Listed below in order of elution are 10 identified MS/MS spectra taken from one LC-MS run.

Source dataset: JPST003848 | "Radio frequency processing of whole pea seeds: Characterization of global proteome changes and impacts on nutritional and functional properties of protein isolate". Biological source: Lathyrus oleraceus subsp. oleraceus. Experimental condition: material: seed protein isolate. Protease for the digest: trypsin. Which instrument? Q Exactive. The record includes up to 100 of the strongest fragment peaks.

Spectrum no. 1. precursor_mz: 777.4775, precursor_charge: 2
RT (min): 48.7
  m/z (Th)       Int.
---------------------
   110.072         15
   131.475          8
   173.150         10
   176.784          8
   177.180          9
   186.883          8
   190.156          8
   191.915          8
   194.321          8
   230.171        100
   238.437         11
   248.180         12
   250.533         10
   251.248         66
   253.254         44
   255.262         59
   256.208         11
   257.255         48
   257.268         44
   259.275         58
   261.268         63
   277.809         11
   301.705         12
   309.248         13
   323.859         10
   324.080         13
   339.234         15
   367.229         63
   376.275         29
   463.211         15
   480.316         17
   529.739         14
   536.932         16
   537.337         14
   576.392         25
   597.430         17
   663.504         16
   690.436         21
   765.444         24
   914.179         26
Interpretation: (+229.16)-HIGIDVNSIK(+229.16)
ID confidence: 99%
Formula: C64[13C]8H122N16[15N]2O19
Explained peaks: 376.275 y1, 576.392 y3, 690.436 y4, 367.229 b1, 480.316 b2, 537.337 b3, 765.444 b5, 339.234 a1, 110.072 Imm-H, 230.171 whole tag

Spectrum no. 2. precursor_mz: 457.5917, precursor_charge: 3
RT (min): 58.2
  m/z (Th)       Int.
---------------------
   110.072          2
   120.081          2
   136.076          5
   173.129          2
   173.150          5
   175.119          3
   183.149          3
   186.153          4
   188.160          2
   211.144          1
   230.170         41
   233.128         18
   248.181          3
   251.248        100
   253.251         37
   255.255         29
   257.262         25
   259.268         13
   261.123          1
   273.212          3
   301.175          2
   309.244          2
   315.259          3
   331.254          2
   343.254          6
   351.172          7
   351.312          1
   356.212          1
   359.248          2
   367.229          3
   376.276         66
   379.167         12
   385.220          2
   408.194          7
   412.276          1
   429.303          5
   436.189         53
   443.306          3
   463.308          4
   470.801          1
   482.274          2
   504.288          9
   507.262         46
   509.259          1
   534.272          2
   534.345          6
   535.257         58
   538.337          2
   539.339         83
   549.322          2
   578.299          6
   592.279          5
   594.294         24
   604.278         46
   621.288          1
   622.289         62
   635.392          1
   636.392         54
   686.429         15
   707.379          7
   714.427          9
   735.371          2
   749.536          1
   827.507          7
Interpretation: [+229.1629]-C[+45.9877]GVSIPYK[+229.1629]
ID confidence: 90%
Explained peaks: 376.276 y1, 539.339 y2, 636.392 y3, 379.167 b1, 436.189 b2, 535.257 b3, 622.289 b4, 735.371 b5, 359.248 y1-NH3, 604.278 b4-H2O, 351.172 a1, 408.194 a2, 507.262 a3, 594.294 a4, 707.379 a5, 183.149 int(IP-CO), 211.144 int(IP), 233.128 int(PY-CO), 261.123 int(PY), 136.076 Imm-Y, 230.170 whole tag

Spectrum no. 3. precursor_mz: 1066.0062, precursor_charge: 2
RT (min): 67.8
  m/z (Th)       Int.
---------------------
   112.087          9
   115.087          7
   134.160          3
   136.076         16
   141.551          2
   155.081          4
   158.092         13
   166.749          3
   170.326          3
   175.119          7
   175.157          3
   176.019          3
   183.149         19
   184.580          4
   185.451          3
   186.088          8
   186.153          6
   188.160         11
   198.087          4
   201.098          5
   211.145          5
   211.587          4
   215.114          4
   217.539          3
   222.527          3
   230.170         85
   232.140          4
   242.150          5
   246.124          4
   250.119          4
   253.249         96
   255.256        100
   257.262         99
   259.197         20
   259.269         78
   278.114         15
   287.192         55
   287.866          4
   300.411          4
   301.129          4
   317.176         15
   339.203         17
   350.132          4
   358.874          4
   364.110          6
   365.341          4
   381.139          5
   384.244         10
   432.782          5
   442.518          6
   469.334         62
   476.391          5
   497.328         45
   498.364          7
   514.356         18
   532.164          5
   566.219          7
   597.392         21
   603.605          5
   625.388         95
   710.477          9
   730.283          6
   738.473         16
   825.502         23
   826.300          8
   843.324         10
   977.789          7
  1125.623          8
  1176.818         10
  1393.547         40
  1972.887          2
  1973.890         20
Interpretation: [+229.1629]-GPIQISWNYNYGQC[+45.9877]GR
ID confidence: 90%
Explained peaks: 175.119 y1, 232.140 y2, 381.139 y3, 566.219 y5, 843.324 y7, 1393.547 y11, 287.192 b1, 384.244 b2, 497.328 b3, 625.388 b4, 738.473 b5, 825.502 b6, 1125.623 b8, 158.092 y1-NH3, 215.114 y2-NH3, 364.110 y3-NH3, 826.300 y7-NH3, 259.197 a1, 469.334 a3, 597.392 a4, 710.477 a5, 339.203 int(PIQ), 112.087 Imm-R-NH3, 136.076 Imm-Y, 230.170 whole tag

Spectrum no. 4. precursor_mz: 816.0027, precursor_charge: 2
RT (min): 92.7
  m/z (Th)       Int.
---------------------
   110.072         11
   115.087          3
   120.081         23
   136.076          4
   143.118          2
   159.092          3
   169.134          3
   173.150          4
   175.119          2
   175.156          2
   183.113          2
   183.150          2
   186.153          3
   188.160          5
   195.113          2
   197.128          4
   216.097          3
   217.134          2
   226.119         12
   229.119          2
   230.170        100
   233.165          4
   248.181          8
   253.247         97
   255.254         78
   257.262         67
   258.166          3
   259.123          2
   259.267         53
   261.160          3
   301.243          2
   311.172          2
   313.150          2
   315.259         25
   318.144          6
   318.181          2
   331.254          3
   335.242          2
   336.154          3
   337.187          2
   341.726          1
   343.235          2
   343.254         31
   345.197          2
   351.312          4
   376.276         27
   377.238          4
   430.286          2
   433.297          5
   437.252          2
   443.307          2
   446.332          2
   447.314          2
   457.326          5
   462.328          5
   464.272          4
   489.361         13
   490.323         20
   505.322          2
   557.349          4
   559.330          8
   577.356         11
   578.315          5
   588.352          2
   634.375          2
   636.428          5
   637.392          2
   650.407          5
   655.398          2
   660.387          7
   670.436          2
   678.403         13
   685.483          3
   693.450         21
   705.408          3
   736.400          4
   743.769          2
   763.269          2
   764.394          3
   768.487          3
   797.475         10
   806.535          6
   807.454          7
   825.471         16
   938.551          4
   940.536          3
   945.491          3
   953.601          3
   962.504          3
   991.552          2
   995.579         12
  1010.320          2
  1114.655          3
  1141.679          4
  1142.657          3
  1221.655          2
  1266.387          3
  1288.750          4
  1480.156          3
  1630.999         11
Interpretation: (+229.16)-IFSTFIGFLK(+229.16)
ID confidence: 99%
Formula: C76[13C]8H129N13[15N]2O17
Explained peaks: 376.276 y1, 489.361 y2, 636.428 y3, 693.450 y4, 806.535 y5, 953.601 y6, 1141.679 y8, 1288.750 y9, 343.254 b1, 490.323 b2, 577.356 b3, 678.403 b4, 825.471 b5, 938.551 b6, 995.579 b7, 660.387 b4-H2O, 807.454 b5-H2O, 315.259 a1, 462.328 a2, 650.407 a4, 797.475 a5, 1630.999 precursor, 318.144 int(FST-H2O), 318.181 int(FIG), 336.154 int(FST), 120.081 Imm-F, 230.170 whole tag

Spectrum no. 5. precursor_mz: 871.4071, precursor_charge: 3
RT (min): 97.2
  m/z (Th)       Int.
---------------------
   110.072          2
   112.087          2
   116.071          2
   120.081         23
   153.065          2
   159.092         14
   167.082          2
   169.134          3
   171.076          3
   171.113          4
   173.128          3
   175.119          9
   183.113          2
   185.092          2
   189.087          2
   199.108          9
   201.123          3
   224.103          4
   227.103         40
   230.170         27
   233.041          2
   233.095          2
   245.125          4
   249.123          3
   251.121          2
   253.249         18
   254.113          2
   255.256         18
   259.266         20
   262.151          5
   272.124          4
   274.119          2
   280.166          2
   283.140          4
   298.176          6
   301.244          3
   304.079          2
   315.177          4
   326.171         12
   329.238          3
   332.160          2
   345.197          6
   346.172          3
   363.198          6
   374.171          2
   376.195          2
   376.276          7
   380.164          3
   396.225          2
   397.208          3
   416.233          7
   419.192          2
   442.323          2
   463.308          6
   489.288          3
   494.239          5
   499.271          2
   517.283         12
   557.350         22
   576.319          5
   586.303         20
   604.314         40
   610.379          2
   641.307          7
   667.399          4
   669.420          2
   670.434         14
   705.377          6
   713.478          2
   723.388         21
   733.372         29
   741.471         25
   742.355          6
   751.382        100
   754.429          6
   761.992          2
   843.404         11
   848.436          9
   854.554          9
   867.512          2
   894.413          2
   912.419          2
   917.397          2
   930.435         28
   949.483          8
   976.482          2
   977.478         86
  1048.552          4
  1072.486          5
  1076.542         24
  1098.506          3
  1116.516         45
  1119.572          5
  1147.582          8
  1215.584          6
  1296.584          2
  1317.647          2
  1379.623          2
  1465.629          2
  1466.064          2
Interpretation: [+229.1629]-DATSFPEVAC[+45.9877]TVWSTTFMTSR
ID confidence: 90%
Explained peaks: 175.119 y1, 262.151 y2, 363.198 y3, 494.239 y4, 641.307 y5, 742.355 y6, 843.404 y7, 930.435 y8, 1116.516 y9, 1215.584 y10, 1465.629 y12, 345.197 b1, 416.233 b2, 517.283 b3, 604.314 b4, 751.382 b5, 848.436 b6, 977.478 b7, 1076.542 b8, 1147.582 b9, 1296.584 b10, 245.125 y2-NH3, 346.172 y3-NH3, 912.419 y8-H2O, 1098.506 y9-H2O, 499.271 b3-H2O, 586.303 b4-H2O, 733.372 b5-H2O, 1379.623 b11-H2O, 489.288 a3, 576.319 a4, 723.388 a5, 949.483 a7, 1048.552 a8, 171.076 int(TS-H2O), 171.113 int(VA), 173.128 int(TV-CO), 183.113 int(TV-H2O), 189.087 int(TS), 199.108 int(PE-CO), 201.123 int(TV), 227.103 int(PE), 233.095 int(MT), 249.123 int(TF), 274.119 int(WS), 326.171 int(PEV), 332.160 int(SFP), 374.171 int(FPE), 380.164 int(TFM), 397.208 int(PEVA), 112.087 Imm-R-NH3, 120.081 Imm-F, 159.092 Imm-W, 230.170 whole tag

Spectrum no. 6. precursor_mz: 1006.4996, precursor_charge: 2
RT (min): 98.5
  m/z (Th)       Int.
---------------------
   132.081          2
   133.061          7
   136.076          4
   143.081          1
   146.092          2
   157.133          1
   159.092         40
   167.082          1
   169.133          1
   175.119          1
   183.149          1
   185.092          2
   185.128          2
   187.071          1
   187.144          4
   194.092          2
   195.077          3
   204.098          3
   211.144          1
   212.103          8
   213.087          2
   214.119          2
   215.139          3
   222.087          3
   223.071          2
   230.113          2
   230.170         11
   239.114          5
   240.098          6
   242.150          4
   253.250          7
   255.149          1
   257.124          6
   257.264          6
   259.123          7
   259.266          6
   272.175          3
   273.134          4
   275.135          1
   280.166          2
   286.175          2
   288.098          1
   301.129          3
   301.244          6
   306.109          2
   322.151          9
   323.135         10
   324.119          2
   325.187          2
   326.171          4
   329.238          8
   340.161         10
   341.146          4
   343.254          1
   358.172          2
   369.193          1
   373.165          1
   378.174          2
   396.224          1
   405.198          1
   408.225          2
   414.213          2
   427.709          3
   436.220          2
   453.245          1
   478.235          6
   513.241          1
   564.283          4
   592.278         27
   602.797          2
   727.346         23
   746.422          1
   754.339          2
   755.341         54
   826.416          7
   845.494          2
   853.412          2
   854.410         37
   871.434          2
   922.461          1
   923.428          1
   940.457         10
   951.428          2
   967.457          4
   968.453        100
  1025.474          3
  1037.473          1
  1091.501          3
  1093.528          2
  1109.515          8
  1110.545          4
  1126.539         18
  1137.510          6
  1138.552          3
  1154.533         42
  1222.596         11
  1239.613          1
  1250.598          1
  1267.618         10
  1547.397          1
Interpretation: [+229.1629]-VC[+45.9877]NYVNWIQQTIAAN
ID confidence: 90%
Explained peaks: 133.061 y1, 204.098 y2, 275.135 y3, 329.238 b1, 478.235 b2, 592.278 b3, 755.341 b4, 854.410 b5, 968.453 b6, 1154.533 b7, 1267.618 b8, 187.071 y2-NH3, 257.124 y3-H2O, 951.428 b6-NH3, 1137.510 b7-NH3, 1250.598 b8-NH3, 301.244 a1, 564.283 a3, 727.346 a4, 826.416 a5, 940.457 a6, 1126.539 a7, 143.081 int(AA), 157.133 int(IA-CO), 185.128 int(IA), 187.144 int(TI-CO), 212.103 int(QT-H2O), 214.119 int(VN), 215.139 int(TI), 230.113 int(QT), 242.150 int(IQ), 273.134 int(NW-CO), 286.175 int(TIA), 301.129 int(NW), 340.161 int(QQT-H2O), 358.172 int(QQT), 414.213 int(NWI), 136.076 Imm-Y, 159.092 Imm-W, 230.170 whole tag

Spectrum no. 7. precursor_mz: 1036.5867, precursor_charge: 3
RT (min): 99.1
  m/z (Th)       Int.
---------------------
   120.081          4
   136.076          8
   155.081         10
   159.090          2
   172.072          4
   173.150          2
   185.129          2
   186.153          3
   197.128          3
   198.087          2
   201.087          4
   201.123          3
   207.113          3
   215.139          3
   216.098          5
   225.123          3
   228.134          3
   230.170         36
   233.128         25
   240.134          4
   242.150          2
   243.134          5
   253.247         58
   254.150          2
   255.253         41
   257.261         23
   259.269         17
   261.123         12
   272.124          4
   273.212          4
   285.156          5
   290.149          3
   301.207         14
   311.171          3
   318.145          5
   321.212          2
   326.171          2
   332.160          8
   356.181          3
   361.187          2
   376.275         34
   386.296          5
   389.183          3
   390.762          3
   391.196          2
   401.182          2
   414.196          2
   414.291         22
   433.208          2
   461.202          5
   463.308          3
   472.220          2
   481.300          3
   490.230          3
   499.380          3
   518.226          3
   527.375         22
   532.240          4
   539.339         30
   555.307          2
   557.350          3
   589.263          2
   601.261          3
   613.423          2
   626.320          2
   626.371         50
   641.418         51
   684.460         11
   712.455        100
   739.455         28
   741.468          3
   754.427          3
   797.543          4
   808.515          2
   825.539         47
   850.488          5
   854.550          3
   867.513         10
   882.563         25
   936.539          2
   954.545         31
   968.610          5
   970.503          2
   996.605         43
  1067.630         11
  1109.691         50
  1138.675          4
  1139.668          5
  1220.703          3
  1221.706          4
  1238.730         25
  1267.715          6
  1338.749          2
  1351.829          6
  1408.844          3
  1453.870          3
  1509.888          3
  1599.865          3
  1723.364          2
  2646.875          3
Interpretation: (+229.16)-ALLNAIGNLELTGPYAEALSQLSYK(+229.16)
ID confidence: 99%
Formula: C136[13C]8H233N31[15N]2O42
Explained peaks: 376.275 y1, 539.339 y2, 626.371 y3, 739.455 y4, 867.513 y5, 954.545 y6, 1067.630 y7, 1138.675 y8, 1267.715 y9, 1338.749 y10, 301.207 b1, 414.291 b2, 527.375 b3, 641.418 b4, 712.455 b5, 825.539 b6, 882.563 b7, 996.605 b8, 1109.691 b9, 1238.730 b10, 1509.888 b13, 850.488 y5-NH3, 936.539 y6-H2O, 808.515 b6-NH3, 1221.706 b10-NH3, 273.212 a1, 386.296 a2, 499.380 a3, 613.423 a4, 684.460 a5, 797.543 a6, 968.610 a8, 155.081 int(GP), 172.072 int(GN), 185.129 int(AI), 197.128 int(LT-H2O), 198.087 int(SQ-H2O), 201.087 int(AE), 201.123 int(LS), 215.139 int(LT), 216.098 int(SQ), 225.123 int(LE-H2O), 228.134 int(LN), 233.128 int(PY-CO), 242.150 int(QL), 243.134 int(LE), 261.123 int(PY), 272.124 int(AEA), 285.156 int(IGN), 318.145 int(GPY), 332.160 int(PYA), 389.183 int(GPYA), 414.196 int(GNLE), 461.202 int(PYAE), 532.240 int(PYAEA), 136.076 Imm-Y, 230.170 whole tag

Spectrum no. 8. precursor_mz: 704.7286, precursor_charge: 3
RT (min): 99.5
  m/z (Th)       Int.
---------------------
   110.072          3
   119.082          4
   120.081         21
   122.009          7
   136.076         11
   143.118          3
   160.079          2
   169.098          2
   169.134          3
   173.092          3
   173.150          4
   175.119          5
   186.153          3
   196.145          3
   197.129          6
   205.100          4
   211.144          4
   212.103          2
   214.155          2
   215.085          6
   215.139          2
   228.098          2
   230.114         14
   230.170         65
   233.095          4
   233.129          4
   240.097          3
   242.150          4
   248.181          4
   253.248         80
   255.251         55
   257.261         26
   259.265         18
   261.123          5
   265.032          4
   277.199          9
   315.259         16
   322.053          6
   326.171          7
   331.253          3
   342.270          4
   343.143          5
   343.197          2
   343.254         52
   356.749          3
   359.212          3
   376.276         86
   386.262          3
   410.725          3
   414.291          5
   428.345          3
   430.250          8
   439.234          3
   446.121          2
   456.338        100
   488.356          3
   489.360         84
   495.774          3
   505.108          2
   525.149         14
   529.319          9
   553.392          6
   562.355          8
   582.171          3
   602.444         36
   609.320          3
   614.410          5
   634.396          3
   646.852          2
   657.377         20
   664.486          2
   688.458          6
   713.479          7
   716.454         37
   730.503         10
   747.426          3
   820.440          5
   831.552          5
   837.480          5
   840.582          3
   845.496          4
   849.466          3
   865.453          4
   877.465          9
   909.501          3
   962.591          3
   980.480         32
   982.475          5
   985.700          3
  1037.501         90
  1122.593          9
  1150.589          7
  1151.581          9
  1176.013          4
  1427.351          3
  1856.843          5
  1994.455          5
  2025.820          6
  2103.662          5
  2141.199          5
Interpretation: [+229.1629]-ILPYC[+45.9877]DGIMTQLLK[+229.1629]
ID confidence: 90%
Explained peaks: 376.276 y1, 489.360 y2, 602.444 y3, 730.503 y4, 831.552 y5, 962.591 y6, 343.254 b1, 456.338 b2, 553.392 b3, 716.454 b4, 865.453 b5, 980.480 b6, 1037.501 b7, 1150.589 b8, 713.479 y4-NH3, 315.259 a1, 428.345 a2, 688.458 a4, 1122.593 a8, 205.100 int(MT-CO), 211.144 int(LP), 212.103 int(TQ-H2O), 214.155 int(QL-CO), 215.085 int(MT-H2O), 230.114 int(TQ), 233.095 int(MT), 233.129 int(PY-CO), 242.150 int(QL), 261.123 int(PY), 265.032 int(C[+45.9877]D), 322.053 int(C[+45.9877]DG), 343.197 int(TQL), 525.149 int(PYC[+45.9877]D), 582.171 int(PYC[+45.9877]DG), 136.076 Imm-Y, 230.170 whole tag

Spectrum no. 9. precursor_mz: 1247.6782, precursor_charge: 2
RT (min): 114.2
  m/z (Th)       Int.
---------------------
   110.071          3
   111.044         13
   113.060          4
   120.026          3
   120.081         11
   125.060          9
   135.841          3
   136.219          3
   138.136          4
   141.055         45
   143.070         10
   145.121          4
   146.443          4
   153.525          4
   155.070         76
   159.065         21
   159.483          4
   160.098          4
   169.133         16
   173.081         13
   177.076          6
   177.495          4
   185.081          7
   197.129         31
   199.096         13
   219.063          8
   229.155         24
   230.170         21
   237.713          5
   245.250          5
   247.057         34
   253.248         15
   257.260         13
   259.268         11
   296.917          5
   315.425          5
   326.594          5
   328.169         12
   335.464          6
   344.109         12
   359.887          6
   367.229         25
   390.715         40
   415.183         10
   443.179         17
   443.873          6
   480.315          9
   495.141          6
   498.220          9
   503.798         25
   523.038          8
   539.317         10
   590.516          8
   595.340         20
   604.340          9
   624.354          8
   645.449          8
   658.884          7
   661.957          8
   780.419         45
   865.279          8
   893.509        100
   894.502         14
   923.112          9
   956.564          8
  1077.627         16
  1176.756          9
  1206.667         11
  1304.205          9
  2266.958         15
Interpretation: [+229.1629]-HIDANLLAEFIPC[+45.9877]PVMLLPL
ID confidence: 90%
Explained peaks: 229.155 y2, 367.229 b1, 480.315 b2, 595.340 b3, 780.419 b5, 893.509 b6, 1077.627 b8, 1206.667 b9, 328.169 int(PVM), 344.109 int(PC[+45.9877]P), 443.179 int(PC[+45.9877]PV), 110.071 Imm-H, 120.081 Imm-F, 230.170 whole tag

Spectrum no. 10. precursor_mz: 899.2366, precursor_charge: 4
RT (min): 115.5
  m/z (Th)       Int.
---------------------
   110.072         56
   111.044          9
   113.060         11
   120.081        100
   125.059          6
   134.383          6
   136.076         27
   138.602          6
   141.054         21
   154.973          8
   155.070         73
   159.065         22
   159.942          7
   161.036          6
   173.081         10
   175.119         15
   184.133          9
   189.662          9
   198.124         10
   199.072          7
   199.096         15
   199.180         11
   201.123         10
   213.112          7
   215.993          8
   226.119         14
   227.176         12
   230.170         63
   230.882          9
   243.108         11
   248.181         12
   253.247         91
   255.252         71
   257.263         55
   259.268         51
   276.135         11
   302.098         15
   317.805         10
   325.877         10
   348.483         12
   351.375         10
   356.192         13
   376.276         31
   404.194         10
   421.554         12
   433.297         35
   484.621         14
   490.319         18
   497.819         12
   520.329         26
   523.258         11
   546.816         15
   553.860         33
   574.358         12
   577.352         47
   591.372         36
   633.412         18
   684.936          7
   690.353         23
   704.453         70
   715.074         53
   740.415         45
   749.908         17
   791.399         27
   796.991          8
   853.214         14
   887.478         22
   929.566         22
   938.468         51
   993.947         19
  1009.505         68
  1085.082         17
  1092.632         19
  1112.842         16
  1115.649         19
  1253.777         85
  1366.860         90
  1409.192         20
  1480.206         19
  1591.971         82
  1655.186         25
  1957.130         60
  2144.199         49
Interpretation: (+229.16)-TETETFAFQAEINQLLSLIINTFYSNK(+229.16)
ID confidence: 90%
Formula: C159[13C]8H259N35[15N]2O50
Explained peaks: 376.276 y1, 490.319 y2, 577.352 y3, 740.415 y4, 887.478 y5, 690.353 b4, 791.399 b5, 938.468 b6, 1009.505 b7, 356.192 int(INQ), 120.081 Imm-F, 136.076 Imm-Y, 230.170 whole tag